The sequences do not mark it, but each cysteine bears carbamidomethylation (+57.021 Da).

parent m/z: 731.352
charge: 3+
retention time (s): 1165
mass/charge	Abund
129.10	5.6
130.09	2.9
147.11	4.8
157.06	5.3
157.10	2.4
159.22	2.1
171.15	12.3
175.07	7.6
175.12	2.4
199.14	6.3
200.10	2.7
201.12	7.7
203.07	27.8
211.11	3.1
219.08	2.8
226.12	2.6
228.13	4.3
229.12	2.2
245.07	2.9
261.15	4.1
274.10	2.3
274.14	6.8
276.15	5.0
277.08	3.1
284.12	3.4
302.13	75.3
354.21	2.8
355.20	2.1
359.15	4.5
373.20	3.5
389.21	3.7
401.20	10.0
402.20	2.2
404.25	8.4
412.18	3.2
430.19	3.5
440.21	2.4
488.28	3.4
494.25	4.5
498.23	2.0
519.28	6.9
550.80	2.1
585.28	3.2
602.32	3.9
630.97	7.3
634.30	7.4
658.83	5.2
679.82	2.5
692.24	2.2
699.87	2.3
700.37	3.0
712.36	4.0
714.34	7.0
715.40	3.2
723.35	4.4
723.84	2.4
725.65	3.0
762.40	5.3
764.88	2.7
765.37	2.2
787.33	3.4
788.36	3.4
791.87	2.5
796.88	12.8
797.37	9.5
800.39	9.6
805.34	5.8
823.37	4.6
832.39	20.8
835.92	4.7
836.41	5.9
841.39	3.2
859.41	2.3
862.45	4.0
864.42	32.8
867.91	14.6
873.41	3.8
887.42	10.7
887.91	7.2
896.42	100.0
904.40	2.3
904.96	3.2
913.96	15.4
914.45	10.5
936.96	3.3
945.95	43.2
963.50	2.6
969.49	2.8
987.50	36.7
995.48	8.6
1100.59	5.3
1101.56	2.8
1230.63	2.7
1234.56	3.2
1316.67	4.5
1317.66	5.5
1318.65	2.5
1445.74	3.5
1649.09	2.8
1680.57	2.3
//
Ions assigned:
147.11 y1
276.15 y2
404.25 y3
519.28 y4
634.30 y5
762.40 y6
987.50 y8
494.25 y8^2
1100.59 y9
550.80 y9^2
1316.67 y11
658.83 y11^2
723.35 y12^2
796.88 y13^2
832.39 y14^2
867.91 y15^2
896.42 y16^2
945.95 y17^2
630.97 y17^3
995.48 y18^2
203.07 b2
302.13 b3
401.20 b4
129.10 y1-H2O
130.09 y1-NH3
969.49 y8-H2O
714.34 y12-H2O^2
764.88 y13-CH4SO^2
788.36 y13-NH3^2
800.39 y14-CH4SO^2
859.41 y15-NH3^2
864.42 y16-CH4SO^2
887.42 y16-H2O^2
887.91 y16-NH3^2
913.96 y17-CH4SO^2
284.12 b3-H2O
440.21 b5-H2O
175.07 a2
274.14 a3
373.20 a4
157.10 int. VG
171.15 int. VV-CO
199.14 int. VV
200.10 int. GAA
219.08 int. AM(+15.99)
226.12 int. PQ
228.13 int. VGA
277.08 int. M(+15.99)E
354.21 int. PQK
359.15 int. KDD
712.36 int. PQKDDK
1317.66 y11 13C
Leading candidate: SDVVGAAM(+15.99)ESELPQKDDKEK
ID confidence: confident
Mods: oxidation on M8 | Intensity explained: 78% | Backbone bonds with an ion: 16 of 19 | From protein: SRRM2 protein homolog rsr-2 (rsr-2, Q9U213) | Protein positions: 153-172

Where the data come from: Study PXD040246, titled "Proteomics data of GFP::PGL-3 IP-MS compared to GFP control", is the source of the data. This sample is of Caenorhabditis elegans origin. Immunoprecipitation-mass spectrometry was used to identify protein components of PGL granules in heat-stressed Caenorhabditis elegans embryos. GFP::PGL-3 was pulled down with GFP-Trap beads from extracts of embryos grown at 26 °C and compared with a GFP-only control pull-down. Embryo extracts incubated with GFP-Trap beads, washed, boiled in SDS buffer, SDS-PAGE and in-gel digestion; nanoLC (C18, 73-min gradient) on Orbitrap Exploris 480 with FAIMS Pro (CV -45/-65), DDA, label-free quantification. Sample conditions: material: embryos; treatment: heat stress (26 °C); extract: GFP-Trap immunoprecipitation. Proteins were cut into peptides with trypsin. Mass spectrometer: Orbitrap Exploris 480. Fragmentation method: HCD.